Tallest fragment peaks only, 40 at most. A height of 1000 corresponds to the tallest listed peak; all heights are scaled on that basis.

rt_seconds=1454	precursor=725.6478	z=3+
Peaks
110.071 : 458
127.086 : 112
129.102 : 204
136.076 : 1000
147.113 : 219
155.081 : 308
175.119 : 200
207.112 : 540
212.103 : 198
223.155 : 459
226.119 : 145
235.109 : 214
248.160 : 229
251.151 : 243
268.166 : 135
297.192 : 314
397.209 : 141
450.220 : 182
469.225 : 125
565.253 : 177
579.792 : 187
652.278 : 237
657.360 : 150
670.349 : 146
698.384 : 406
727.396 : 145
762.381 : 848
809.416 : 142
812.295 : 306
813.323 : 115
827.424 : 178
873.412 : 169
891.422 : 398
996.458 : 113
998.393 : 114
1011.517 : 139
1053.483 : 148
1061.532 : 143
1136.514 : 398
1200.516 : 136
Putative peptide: AYSPLHGGSGSYSVC[Carbamidomethyl]SN[Deamidated]SDTK (prob. 90%)
Chemical formula: C90H135N25O36S | Monoisotopic mass: 2173.9222 Da | Precursor error: -0.3 ppm | Share of listed intensity explained: 40% | Bonds covered: 8 of 20 | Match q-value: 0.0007 | Protein: Store-operated calcium entry-associated regulatory factor (SARAF, Q96BY9) | Measured neutral mass: 2173.922 Da
Ions assigned: H immonium = 110.071 | y1-H2O = 129.102 | Y immonium = 136.076 | y1 = 147.113 | a2 = 207.112 | b2 = 235.109 | y2 = 248.160 | y4 = 450.220 | y5 = 565.253 | y6 = 652.278 | y7 = 812.295 | y16-H2O 2+ = 813.323 | b11-H2O = 996.458 | y9 = 998.393

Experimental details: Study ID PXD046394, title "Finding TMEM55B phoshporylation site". The sample was obtained from Homo sapiens. The study asks how the lysosomal protein TMEM55B responds to oxidative stress, including its interactors, phosphorylation and ubiquitination. GFP-tagged wild-type TMEM55B was pulled down from U2OS cells treated with or without sodium arsenite, and the bound proteins were identified by mass spectrometry. Experimental condition: strain: U2OS; material: cells; genotype: TMEM55B wild type-GFP expression (adenovirus); extract: GFP pull-down, gel band, chymotrypsin digest. The fragmentation method was HCD, and the measurements were made on Orbitrap Fusion Lumos.